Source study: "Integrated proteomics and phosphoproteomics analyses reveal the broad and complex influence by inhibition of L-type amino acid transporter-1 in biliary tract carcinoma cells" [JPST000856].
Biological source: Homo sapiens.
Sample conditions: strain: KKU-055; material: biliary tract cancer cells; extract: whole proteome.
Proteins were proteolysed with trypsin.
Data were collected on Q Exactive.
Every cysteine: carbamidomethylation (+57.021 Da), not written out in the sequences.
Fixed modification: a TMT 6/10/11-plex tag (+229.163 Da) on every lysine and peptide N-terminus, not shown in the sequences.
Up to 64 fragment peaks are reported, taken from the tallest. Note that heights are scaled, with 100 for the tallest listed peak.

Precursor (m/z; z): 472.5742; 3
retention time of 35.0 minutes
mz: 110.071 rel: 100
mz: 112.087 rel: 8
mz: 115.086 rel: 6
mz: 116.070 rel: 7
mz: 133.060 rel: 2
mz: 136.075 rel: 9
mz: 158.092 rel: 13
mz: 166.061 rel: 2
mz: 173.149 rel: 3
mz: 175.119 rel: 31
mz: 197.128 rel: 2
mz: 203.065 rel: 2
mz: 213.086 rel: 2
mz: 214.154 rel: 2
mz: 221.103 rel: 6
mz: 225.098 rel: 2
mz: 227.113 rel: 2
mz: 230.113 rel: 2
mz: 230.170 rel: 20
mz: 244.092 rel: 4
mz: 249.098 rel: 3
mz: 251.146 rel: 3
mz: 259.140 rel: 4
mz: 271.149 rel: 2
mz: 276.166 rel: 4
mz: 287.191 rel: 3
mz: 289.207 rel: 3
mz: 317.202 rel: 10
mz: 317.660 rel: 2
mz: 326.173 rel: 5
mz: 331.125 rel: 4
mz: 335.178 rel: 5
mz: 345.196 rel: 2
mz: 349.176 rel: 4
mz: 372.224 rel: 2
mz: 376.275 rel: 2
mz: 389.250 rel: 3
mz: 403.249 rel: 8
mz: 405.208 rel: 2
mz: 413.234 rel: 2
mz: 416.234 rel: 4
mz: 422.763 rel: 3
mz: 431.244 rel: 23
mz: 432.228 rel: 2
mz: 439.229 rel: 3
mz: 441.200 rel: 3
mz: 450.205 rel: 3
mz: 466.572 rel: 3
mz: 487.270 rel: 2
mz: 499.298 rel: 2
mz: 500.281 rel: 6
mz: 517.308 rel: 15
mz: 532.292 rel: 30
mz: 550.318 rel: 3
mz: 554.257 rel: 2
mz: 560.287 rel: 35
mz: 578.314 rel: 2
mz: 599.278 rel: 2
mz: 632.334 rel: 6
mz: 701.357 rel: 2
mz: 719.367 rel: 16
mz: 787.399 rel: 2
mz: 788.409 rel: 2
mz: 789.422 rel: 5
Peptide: SNEHSDQLTR (0.99)
Mass error: +0.3 ppm | Intensity explained: 77% | Bond coverage: 9 of 9 | From protein: Breast cancer type 2 susceptibility protein (BRCA2, P51587) | Protein positions: 2018-2027 | Species: Homo sapiens | Precursor neutral mass: 1414.701 Da
Peak annotations:
mz: 110.071 rel: 100 assignment: Imm-H
mz: 112.087 rel: 8 assignment: Imm-R-NH3
mz: 115.086 rel: 6 assignment: unassigned
mz: 116.070 rel: 7 assignment: unassigned
mz: 133.060 rel: 2 assignment: unassigned
mz: 136.075 rel: 9 assignment: unassigned
mz: 158.092 rel: 13 assignment: y1-NH3
mz: 166.061 rel: 2 assignment: unassigned
mz: 173.149 rel: 3 assignment: unassigned
mz: 175.119 rel: 31 assignment: y1
mz: 197.128 rel: 2 assignment: unassigned
mz: 203.065 rel: 2 assignment: internal-SD
mz: 213.086 rel: 2 assignment: unassigned
mz: 214.154 rel: 2 assignment: unassigned
mz: 221.103 rel: 6 assignment: unassigned
mz: 225.098 rel: 2 assignment: internal-HS
mz: 227.113 rel: 2 assignment: unassigned
mz: 230.113 rel: 2 assignment: unassigned
mz: 230.170 rel: 20 assignment: cleaved tag
mz: 244.092 rel: 4 assignment: internal-NE
mz: 249.098 rel: 3 assignment: unassigned
mz: 251.146 rel: 3 assignment: unassigned
mz: 259.140 rel: 4 assignment: y2-NH3
mz: 271.149 rel: 2 assignment: unassigned
mz: 276.166 rel: 4 assignment: y2
mz: 287.191 rel: 3 assignment: unassigned
mz: 289.207 rel: 3 assignment: a1
mz: 317.202 rel: 10 assignment: b1
mz: 317.660 rel: 2 assignment: unassigned
mz: 326.173 rel: 5 assignment: unassigned
mz: 331.125 rel: 4 assignment: internal-SDQ
mz: 335.178 rel: 5 assignment: unassigned
mz: 345.196 rel: 2 assignment: unassigned
mz: 349.176 rel: 4 assignment: b4(2+)
mz: 372.224 rel: 2 assignment: y3-NH3
mz: 376.275 rel: 2 assignment: unassigned
mz: 389.250 rel: 3 assignment: y3
mz: 403.249 rel: 8 assignment: a2
mz: 405.208 rel: 2 assignment: unassigned
mz: 413.234 rel: 2 assignment: b2-H2O
mz: 416.234 rel: 4 assignment: unassigned
mz: 422.763 rel: 3 assignment: unassigned
mz: 431.244 rel: 23 assignment: b2
mz: 432.228 rel: 2 assignment: unassigned
mz: 439.229 rel: 3 assignment: unassigned
mz: 441.200 rel: 3 assignment: b6-H2O(2+)
mz: 450.205 rel: 3 assignment: b6(2+)
mz: 466.572 rel: 3 assignment: prec-H2O(3+)
mz: 487.270 rel: 2 assignment: unassigned
mz: 499.298 rel: 2 assignment: y4-H2O
mz: 500.281 rel: 6 assignment: y4-NH3
mz: 517.308 rel: 15 assignment: y4
mz: 532.292 rel: 30 assignment: a3
mz: 550.318 rel: 3 assignment: unassigned
mz: 554.257 rel: 2 assignment: unassigned
mz: 560.287 rel: 35 assignment: b3
mz: 578.314 rel: 2 assignment: unassigned
mz: 599.278 rel: 2 assignment: unassigned
mz: 632.334 rel: 6 assignment: y5
mz: 701.357 rel: 2 assignment: y6-H2O
mz: 719.367 rel: 16 assignment: y6
mz: 787.399 rel: 2 assignment: unassigned
mz: 788.409 rel: 2 assignment: unassigned
mz: 789.422 rel: 5 assignment: unassigned